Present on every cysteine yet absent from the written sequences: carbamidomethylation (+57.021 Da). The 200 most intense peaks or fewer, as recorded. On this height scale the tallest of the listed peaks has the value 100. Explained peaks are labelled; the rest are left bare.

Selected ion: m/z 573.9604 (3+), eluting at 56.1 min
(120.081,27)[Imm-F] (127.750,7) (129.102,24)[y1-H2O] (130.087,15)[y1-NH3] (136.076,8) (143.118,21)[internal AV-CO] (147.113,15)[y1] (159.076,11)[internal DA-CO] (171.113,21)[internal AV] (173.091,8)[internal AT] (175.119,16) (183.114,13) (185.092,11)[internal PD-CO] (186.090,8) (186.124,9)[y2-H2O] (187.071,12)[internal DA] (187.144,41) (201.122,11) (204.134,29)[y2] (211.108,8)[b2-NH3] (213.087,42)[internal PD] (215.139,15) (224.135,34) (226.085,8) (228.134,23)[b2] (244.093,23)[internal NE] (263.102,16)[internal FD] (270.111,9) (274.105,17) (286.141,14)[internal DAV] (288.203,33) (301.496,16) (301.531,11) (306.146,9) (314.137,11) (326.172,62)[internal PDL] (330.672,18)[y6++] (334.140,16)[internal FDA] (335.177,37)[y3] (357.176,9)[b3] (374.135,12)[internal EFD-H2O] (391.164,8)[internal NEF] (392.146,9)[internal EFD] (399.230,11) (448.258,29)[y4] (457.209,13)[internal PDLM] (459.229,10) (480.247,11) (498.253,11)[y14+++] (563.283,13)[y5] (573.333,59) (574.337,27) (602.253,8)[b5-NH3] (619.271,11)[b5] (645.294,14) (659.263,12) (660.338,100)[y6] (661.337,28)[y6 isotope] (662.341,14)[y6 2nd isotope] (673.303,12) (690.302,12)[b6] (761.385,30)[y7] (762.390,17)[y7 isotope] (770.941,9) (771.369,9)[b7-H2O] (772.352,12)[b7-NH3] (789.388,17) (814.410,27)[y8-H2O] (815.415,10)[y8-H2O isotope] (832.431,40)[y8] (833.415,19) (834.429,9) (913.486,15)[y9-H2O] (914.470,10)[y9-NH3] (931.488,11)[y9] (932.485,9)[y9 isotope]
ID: LNEFDAVVATPDLMGK [confident]
Modified residues: none; Mass error: +2.6 ppm; Intensity explained: 66%; Backbone bonds with an ion: 13 of 15; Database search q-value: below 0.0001; From protein: Large ribosomal subunit protein uL1 (rplA, A0ABY6I9X2); Location: 109-124; Observed mass: 1718.859 Da; Residues whose order the peaks leave open: L1-N2, F4-D5

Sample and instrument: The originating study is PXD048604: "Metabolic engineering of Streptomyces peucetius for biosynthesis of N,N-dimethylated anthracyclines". Sample from Streptomyces peucetius subsp. caesius. Digested with trypsin. The measurements used Q Exactive HF as the mass spectrometer and HCD for fragmentation.